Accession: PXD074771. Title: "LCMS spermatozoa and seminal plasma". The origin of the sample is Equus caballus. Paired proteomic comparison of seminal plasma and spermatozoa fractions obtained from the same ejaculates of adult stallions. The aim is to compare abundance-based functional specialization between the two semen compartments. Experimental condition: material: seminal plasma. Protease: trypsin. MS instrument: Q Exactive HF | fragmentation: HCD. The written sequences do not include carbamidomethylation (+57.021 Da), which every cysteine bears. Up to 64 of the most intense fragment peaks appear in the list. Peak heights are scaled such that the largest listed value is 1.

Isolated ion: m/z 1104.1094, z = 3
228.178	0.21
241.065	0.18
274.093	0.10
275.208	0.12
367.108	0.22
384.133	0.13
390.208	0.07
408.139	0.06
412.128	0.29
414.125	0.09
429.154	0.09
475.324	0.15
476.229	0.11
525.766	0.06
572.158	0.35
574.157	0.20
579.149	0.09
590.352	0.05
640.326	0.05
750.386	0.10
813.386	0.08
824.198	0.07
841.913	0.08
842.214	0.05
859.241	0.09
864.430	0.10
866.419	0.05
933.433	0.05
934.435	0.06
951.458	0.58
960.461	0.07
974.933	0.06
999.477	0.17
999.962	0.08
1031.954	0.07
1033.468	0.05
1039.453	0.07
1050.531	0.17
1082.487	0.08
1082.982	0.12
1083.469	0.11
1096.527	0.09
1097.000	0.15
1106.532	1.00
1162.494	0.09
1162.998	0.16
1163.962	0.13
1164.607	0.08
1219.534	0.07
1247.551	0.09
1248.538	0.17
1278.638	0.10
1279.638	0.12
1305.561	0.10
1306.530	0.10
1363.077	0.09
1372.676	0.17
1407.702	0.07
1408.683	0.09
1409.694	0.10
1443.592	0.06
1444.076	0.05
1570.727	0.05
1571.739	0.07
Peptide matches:
#1 CPGNCDN[+0.9840]GLCTNSCEYEDLVSNCDSLKK (80%)
#2 other (20%)
Peak annotations: {"275.208": "y2+", "475.324": "y4+", "590.352": "y5+", "750.386": "y6+", "864.430": "y7+", "951.458": "y8+", "476.229": "y8++", "1050.531": "y9+", "525.766": "y9++", "1278.638": "y11+", "1407.702": "y12+", "1570.727": "y13+", "429.154": "b4+", "933.433": "y8-H2O+", "934.435": "y8-NH3+", "412.128": "b4-NH3+", "572.158": "b5-NH3+", "859.241": "b8-NH3+", "408.139": "internal YED", "1279.638": "y11+ isotope", "1571.739": "y13+ isotope"}